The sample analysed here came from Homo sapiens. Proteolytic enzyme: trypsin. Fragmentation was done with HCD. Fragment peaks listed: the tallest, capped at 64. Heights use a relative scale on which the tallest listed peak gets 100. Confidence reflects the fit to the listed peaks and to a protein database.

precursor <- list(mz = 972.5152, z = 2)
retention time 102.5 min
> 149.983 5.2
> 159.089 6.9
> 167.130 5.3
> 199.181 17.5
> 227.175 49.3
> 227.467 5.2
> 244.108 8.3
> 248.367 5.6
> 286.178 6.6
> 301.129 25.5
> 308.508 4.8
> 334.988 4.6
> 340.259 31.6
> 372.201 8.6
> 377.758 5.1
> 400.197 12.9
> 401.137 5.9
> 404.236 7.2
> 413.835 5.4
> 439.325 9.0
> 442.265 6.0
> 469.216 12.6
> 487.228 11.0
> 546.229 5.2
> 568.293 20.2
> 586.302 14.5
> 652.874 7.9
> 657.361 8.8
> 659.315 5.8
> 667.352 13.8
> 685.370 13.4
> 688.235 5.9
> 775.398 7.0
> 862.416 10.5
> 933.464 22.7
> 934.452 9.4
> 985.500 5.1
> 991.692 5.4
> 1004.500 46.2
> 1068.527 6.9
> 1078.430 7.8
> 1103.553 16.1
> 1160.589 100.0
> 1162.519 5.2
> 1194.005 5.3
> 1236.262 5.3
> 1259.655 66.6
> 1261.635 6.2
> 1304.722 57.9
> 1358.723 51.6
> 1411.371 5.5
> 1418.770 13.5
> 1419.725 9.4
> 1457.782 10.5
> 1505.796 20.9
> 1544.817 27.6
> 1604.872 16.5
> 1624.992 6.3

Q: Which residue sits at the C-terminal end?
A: Arginine (R)

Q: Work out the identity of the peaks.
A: [(159.089, "immonium W"), (244.108, "b2+"), (286.178, "int(VSV)"), (301.129, "b3+"), (372.201, "a4+"), (400.197, "b4+"), (469.216, "b5-H2O+"), (487.228, "b5+"), (568.293, "b6-H2O+"), (586.302, "b6+"), (667.352, "b7-H2O+"), (685.370, "b7+"), (775.398, "y7+"), (862.416, "y8+"), (933.464, "y9+"), (1004.500, "y10+"), (1103.553, "y11+"), (1160.589, "y12+"), (1259.655, "y13+"), (1358.723, "y14+"), (1457.782, "y15+"), (1544.817, "y16+")]

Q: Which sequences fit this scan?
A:
* GWGVSVVVGVAASGEEIATR (confidence 0.99)